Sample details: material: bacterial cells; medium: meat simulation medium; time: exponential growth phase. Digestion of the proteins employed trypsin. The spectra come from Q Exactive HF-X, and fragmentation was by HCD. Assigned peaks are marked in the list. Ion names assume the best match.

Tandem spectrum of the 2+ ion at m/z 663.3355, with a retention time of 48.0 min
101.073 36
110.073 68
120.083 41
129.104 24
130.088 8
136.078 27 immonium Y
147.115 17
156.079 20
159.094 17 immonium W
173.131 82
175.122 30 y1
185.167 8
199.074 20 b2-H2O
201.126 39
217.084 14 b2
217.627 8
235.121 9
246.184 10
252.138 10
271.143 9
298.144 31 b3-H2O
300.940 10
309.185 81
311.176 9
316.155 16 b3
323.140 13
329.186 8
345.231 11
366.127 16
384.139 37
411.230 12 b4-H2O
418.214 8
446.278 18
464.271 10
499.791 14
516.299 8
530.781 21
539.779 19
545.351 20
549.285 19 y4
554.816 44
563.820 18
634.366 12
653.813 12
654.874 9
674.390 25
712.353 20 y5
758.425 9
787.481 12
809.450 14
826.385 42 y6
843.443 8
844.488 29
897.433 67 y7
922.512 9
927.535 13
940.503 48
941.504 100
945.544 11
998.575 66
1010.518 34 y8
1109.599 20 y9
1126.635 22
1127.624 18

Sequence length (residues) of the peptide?
11 residues.

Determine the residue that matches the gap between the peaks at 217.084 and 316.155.
The difference is 99.071, which corresponds to valine (V), residue mass 99.068.

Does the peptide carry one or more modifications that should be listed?
No modification to report.

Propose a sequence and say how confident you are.
ESVLANYTWSR
Confidence: 99%